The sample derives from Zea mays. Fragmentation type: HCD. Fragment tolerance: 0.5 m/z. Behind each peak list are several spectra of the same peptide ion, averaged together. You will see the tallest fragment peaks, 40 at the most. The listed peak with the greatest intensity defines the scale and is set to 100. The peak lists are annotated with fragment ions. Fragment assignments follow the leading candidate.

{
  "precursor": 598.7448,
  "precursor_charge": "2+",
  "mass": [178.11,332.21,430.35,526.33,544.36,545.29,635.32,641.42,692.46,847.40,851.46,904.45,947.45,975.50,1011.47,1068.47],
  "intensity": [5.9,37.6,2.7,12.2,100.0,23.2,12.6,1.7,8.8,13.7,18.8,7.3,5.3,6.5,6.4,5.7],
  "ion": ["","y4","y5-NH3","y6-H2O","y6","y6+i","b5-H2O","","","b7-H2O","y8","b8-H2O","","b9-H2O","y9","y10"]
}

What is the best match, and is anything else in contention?
QGC[+57.0215]C[+57.0215]FPDGAGK
Estimated confidence: 99%

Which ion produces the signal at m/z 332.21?
What appears at m/z 332.21 is y4, namely the last 4 residues (GAGK), charge 1+.

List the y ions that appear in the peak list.
y4, y6, y8, y9 and y10.

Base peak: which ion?
You are looking at y6 at m/z 544.36, which corresponds to the last 6 residues (PDGAGK), charge 1+.